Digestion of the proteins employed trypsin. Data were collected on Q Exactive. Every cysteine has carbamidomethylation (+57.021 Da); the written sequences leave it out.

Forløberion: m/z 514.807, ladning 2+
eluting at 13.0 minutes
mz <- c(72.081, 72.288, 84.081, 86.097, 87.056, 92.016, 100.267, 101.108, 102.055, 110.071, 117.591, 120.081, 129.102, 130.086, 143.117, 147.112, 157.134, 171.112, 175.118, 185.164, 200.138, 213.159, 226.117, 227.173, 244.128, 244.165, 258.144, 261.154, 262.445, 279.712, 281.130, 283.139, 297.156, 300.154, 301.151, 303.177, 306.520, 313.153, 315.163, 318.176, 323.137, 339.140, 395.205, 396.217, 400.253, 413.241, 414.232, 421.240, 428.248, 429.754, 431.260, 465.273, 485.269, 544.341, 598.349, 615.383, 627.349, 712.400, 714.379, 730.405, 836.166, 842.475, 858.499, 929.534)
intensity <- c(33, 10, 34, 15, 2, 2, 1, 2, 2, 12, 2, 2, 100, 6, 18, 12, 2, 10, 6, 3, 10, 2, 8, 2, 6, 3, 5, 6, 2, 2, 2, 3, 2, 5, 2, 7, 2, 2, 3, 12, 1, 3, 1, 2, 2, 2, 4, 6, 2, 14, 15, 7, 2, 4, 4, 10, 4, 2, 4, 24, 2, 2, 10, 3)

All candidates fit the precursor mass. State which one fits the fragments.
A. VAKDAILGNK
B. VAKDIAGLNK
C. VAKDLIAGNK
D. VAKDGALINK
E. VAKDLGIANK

The peptide is VAKDAILGNK (A). Matched ions (b and y): 15 for A, 12 for B, 11 for C, 10 for D and 10 for E.

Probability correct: 99%
Peak labels: 72.081 immonium V, 84.081 immonium K-NH3, 86.097 immonium L/I, 87.056 immonium N, 101.108 immonium K, 129.102 y1-H2O, 130.086 y1-NH3, 143.117 a2, 147.112 y1, 171.112 b2, 200.138 AK internal, 227.173 IL internal, 244.128 y2-NH3, 261.154 y2, 300.154 DAI internal, 301.151 y3-NH3, 315.163 AKD internal, 318.176 y3, 414.232 b4, 421.240 y8-NH3++, 428.248 KDAI internal, 429.754 y8++, 431.260 y4, 465.273 y9++, 485.269 b5, 544.341 y5, 598.349 b6, 615.383 y6, 712.400 y7-H2O, 730.405 y7, 858.499 y8, 929.534 y9